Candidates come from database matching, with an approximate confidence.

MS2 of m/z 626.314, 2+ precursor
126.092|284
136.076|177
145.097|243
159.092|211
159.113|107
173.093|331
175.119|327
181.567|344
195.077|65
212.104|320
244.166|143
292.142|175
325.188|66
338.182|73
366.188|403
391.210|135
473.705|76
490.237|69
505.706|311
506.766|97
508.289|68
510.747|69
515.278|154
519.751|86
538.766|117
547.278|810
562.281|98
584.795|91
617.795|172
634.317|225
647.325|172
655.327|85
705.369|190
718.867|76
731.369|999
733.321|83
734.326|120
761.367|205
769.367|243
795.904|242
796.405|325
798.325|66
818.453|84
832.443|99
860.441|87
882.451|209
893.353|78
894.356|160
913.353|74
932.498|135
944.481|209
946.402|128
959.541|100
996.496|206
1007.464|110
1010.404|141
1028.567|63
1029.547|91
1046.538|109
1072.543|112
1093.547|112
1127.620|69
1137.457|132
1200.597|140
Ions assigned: y(1)+ 175.119; y(2)+ 338.182; y(3)+ 508.289; y(4)+ 655.327; y(5)+ 769.367; y(6)+ 882.451; y(7)+ 996.496; y(8)+ 1093.547; y(8)++ 547.278; y(5)-CH4SO+ 705.369; y(6)-CH4SO+ 818.453; y(7)-CH4SO+ 932.498; y(7)-NH3++ 490.237; y(8)-CH4SO+ 1029.547; y(8)-CH4SO++ 515.278; y(8)-NH3++ 538.766; p-NH3++ 617.795; int. PNL 325.188; immonium K(ac)-NH3 126.092; immonium Y 136.076
Best candidate: ASPNLNM(ox)K(ac)YR (confidence 99%)
Elemental formula: C53H86N16O17S | Calculated mass: 1250.6078 Da | Explained intensity: 32% | Backbone bonds with an ion: 8 of 9 | From protein: Fatty acid synthase subunit alpha (FAS2, P19097) | Protein positions: 1439-1448 | Taxon: Saccharomyces cerevisiae | Precursor neutral mass: 1250.613 Da

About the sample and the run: The sample under study is from Saccharomyces cerevisiae. Sample conditions: material: cells; medium: medium lacking leucine and uracil. The proteins were cleaved with trypsin. Mass spectrometer: Orbitrap Eclipse. Fragmentation method: HCD.